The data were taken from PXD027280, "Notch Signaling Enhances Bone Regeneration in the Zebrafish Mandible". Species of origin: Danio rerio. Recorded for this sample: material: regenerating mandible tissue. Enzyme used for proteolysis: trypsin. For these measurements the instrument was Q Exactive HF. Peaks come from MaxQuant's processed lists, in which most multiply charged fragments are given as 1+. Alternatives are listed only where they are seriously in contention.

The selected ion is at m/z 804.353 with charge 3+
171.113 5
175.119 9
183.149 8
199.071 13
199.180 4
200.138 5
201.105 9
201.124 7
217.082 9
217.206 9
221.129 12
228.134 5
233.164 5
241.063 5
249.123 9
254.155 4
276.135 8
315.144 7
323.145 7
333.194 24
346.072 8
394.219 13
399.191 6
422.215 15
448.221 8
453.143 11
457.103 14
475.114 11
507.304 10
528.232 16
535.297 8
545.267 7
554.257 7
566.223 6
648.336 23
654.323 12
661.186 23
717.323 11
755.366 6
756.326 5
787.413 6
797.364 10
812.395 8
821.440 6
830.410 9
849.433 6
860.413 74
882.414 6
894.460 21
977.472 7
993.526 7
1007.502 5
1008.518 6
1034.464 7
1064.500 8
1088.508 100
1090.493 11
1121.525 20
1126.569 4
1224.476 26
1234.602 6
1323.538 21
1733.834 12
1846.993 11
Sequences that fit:
1. C(pyrocam)DSEWQLGAHGVPMPDTVDWK [0.70]
What each peak is:
171.113 5 internal LG
175.119 9 ?
183.149 8 ?
199.071 13 internal SE-H2O
199.180 4 ?
200.138 5 ?
201.105 9 ?
201.124 7 internal TV
217.082 9 internal SE
217.206 9 ?
221.129 12 ?
228.134 5 ?
233.164 5 ?
241.063 5 ?
249.123 9 ?
254.155 4 ?
276.135 8 ?
315.144 7 internal WQ
323.145 7 internal GAHG
333.194 24 y2
346.072 8 b3
394.219 13 ?
399.191 6 ?
422.215 15 ?
448.221 8 y3
453.143 11 ?
457.103 14 b4-H2O
475.114 11 b4
507.304 10 ?
528.232 16 internal PDTVD
535.297 8 ?
545.267 7 ?
554.257 7 ?
566.223 6 ?
648.336 23 y5
654.323 12 ?
661.186 23 b5
717.323 11 ?
755.366 6 y14^2
756.326 5 ?
787.413 6 ?
797.364 10 ?
812.395 8 ?
821.440 6 ?
830.410 9 ?
849.433 6 ?
860.413 74 y7
882.414 6 ?
894.460 21 ?
977.472 7 ?
993.526 7 ?
1007.502 5 ?
1008.518 6 ?
1034.464 7 ?
1064.500 8 ?
1088.508 100 y9
1090.493 11 ?
1121.525 20 ?
1126.569 4 ?
1224.476 26 b11
1234.602 6 ?
1323.538 21 b12
1733.834 12 y16-NH3
1846.993 11 ?